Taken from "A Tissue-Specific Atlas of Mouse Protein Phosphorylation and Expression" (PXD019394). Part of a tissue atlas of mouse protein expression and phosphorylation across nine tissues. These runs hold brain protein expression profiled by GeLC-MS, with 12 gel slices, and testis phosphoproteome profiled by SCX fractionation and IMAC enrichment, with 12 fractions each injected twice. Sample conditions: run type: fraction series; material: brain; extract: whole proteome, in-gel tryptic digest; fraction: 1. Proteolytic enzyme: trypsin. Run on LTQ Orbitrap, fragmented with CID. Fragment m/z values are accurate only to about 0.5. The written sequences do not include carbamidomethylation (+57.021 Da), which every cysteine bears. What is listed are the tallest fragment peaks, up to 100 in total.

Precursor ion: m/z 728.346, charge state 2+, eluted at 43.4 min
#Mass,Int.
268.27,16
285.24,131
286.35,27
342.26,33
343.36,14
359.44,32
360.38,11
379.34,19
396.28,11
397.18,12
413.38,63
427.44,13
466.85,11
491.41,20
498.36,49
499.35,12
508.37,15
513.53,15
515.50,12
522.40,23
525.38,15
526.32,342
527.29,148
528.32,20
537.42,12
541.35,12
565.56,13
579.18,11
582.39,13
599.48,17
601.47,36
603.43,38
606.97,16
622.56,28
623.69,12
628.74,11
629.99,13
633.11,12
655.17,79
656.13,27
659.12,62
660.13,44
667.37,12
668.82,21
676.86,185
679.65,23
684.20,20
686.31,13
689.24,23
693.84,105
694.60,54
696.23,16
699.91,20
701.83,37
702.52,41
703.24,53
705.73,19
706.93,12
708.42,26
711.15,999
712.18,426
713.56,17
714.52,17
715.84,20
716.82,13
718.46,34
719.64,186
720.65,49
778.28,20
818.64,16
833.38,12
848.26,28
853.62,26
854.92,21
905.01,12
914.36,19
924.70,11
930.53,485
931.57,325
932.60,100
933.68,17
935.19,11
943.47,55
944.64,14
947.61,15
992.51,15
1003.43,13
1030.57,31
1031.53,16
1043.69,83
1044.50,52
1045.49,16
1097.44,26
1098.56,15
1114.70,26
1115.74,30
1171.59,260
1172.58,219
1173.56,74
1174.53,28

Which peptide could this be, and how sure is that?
{"FHGALPDDEDALR": "99%"}

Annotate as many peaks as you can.
359.44 -> y3, 603.43 -> y5, 718.46 -> y6, 930.53 -> y8, 1043.69 -> y9, 522.40 -> y9++, 1114.70 -> y10, 1171.59 -> y11, 285.24 -> b2, 413.38 -> b4, 526.32 -> b5, 853.62 -> b8, 498.36 -> a5, 719.64 -> p-H2O++, 360.38 -> y3 iso1, 527.29 -> b5 iso1, 931.57 -> y8 iso1, 1044.50 -> y9 iso1, 1172.58 -> y11 iso1

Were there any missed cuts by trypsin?
There are none.

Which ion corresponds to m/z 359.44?
m/z 359.44 is due to y3, that is, the last 3 residues (ALR), charge 1+.

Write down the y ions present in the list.
y3, y5, y6, y8, y9, y10 and y11.

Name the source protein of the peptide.
Dystonin (Dst, Q91ZU6), residues 6769 to 6781.